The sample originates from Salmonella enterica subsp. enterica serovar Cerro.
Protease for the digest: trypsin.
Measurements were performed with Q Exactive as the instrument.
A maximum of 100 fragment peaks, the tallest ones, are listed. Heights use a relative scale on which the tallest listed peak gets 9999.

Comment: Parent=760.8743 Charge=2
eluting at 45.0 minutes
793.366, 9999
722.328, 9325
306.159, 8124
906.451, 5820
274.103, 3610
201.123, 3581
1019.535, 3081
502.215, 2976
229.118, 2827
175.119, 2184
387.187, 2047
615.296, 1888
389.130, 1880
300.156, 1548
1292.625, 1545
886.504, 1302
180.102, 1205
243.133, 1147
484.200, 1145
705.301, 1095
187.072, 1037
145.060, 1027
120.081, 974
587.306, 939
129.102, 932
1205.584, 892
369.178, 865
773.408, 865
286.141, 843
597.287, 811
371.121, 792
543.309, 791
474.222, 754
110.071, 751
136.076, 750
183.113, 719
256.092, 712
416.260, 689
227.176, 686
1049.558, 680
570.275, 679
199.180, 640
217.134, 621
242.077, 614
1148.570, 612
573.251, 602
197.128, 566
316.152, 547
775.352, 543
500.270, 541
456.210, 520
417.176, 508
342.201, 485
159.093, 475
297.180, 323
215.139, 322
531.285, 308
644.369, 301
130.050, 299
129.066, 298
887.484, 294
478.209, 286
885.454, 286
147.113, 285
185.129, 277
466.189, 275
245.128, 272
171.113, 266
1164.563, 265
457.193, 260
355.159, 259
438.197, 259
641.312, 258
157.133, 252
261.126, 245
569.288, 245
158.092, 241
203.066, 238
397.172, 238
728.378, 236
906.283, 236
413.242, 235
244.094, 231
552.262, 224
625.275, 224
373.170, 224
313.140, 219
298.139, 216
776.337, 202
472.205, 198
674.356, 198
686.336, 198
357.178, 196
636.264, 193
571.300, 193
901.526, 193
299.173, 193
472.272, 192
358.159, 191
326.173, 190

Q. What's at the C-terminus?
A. That is arginine (R).

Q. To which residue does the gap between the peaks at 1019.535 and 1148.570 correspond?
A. Between the peaks lies a gap of 129.035, matching glutamate (E), for which the residue mass is 129.043.

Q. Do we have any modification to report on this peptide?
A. None to report.

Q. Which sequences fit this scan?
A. LDSGELIAPFGDMR (0.99)

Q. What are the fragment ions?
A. y1 +R (175.12); y2 +M (306.16); y4 +GD (478.21); y5 +F (625.28); y6 +P (722.33); y7 +A (793.37); y8 +I (906.45); y9 +L (1019.54); y10 +E (1148.57); y11 +G (1205.58); y12 +S (1292.63); b2 +LD (229.12); b3 +S (316.15); b4 +G (373.17); b5 +E (502.22); b6 +L (615.30); b7 +I (728.38); y1-17 (158.09); y6-17 (705.30); y7-18 (775.35); y7-17 (776.34); b3-18 (298.14); b4-18 (355.16); b5-18 (484.20); b6-18 (597.29); a2 (201.12); a5 (474.22); a6 (587.31); int SG (145.06); int IA-28 (157.13); int IA (185.13); int GE (187.07); int LI-28 (199.18); int DS (203.07); int EL-28 (215.14); int PF-28 (217.13); int LI (227.18); int EL (243.13); int PF (245.13); int SGE-18 (256.09); int SGE (274.10); int GEL (300.16); int SGEL (387.19); int DSGE (389.13); int GELI (413.24); int PFGD (417.18); Imm-F (120.08)

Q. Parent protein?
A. DNA-binding transcriptional regulator DsdC (dsdC, A0A2T9Q3C8), residues 263 to 276; number of other genes with the same peptide: 1.

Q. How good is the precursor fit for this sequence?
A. The theoretical m/z is 760.8743, which gives an error of 0.0 ppm.

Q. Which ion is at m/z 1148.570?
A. The ion observed at m/z 1148.570 is y10. It represents the last 10 residues (ELIAPFGDMR), charge 1+.

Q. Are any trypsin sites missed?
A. No, none.